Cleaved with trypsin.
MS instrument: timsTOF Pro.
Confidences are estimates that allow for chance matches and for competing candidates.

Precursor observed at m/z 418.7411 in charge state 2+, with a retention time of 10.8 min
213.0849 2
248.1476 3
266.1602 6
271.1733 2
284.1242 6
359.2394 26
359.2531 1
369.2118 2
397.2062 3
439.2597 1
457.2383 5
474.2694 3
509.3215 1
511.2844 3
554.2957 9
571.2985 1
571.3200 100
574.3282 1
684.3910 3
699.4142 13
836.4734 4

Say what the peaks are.
- y3, 359.2394
- y4, 474.2694
- y5, 571.3200
- y6, 699.4142
- b2, 266.1602
- y2-NH3, 271.1733
- y4-NH3, 457.2383
- y5-NH3, 554.2957
- b2-H2O, 248.1476
- parent, 836.4734
- int(PD), 213.0849
- int(PDA), 284.1242
- int(PDAL), 397.2062

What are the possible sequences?
HKPDALR
Confidence in the match: 0.99

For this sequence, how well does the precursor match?
Computed m/z 418.7405, giving +1.4 ppm error.

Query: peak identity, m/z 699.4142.
m/z 699.4142 corresponds to y6, i.e. the last 6 residues (KPDALR), charge 1+.

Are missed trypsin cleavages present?
No site was missed.